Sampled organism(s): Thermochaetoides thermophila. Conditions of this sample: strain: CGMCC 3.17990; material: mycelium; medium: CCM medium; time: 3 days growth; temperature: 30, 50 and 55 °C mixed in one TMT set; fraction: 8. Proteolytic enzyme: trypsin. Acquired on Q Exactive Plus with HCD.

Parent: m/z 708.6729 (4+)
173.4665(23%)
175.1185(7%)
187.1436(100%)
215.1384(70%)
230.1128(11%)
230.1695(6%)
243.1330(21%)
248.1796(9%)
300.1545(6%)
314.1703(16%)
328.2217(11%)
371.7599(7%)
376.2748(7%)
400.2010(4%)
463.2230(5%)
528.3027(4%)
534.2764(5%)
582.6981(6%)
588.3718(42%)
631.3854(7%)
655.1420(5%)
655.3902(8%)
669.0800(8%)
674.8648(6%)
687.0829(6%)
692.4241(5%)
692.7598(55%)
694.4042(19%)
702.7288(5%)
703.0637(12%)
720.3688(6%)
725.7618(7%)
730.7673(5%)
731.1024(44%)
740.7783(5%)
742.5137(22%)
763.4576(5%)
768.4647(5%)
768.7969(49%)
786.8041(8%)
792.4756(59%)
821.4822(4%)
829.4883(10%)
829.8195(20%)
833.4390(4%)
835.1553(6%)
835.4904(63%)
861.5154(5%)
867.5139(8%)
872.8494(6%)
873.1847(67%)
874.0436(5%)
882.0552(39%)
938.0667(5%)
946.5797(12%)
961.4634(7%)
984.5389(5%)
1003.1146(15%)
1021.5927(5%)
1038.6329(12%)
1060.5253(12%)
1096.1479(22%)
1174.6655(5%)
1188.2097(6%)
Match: TLLEAIDAIEPPK(tmt)RPTDK(tmt)PLR (very strong)
Chemical formula: C122[13C]8H221N31[15N]2O36
Share of listed intensity explained: 75%
Bond coverage: 11 of 20
Taxon: Chaetomium thermophilum
Assigned peaks: 175.1185 y1, 187.1436 a2, 215.1384 b2, 230.1695 whole tag, 243.1330 int(LE), 300.1545 int(AID), 314.1703 int(LEA), 328.2217 b3, 371.7599 y4²⁺, 528.3027 b5, 588.3718 y11³⁺, 631.3854 y12³⁺, 655.1420 y19⁴⁺, 655.3902 y19⁴⁺ 13C, 669.0800 y13³⁺, 692.7598 y14³⁺, 731.1024 y15³⁺, 742.5137 y4, 768.7969 y16³⁺, 792.4756 y17³⁺, 835.4904 y18³⁺, 873.1847 y19³⁺, 882.0552 y11²⁺, 938.0667 y12-NH3²⁺, 946.5797 y12²⁺, 1003.1146 y13²⁺, 1038.6329 y14²⁺, 1096.1479 y15²⁺, 1188.2097 y17²⁺